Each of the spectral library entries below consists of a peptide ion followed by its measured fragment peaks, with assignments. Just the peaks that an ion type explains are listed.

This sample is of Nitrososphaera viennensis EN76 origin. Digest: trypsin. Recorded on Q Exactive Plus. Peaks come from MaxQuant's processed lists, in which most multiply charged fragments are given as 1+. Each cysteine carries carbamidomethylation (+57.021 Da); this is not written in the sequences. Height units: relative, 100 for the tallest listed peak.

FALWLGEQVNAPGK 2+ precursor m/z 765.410
1012.545 | 60 (y10)
899.457 | 100 (y9)
842.434 | 6 (y8)
631.361 | 5 (b5)
603.362 | 3 (a5)
585.340 | 7 (y6)
518.279 | 20 (b4)
490.281 | 14 (a4)
486.266 | 21 (y5)
372.224 | 19 (y4)
371.207 | 5 (int(ALW))
342.175 | 2 (int(QVN))
332.197 | 50 (b3)
301.187 | 98 (y3)
300.172 | 29 (int(LW))
272.176 | 37 (int(LW-CO))
219.113 | 86 (b2)
204.135 | 14 (y2)
191.117 | 20 (a2)
169.097 | 2 (int(AP))
159.092 | 58 (immonium W)
147.113 | 7 (y1)
141.102 | 13 (int(AP-CO))
129.103 | 23 (y1-H2O)
120.081 | 32 (immonium F)
Confidence in the match: 99%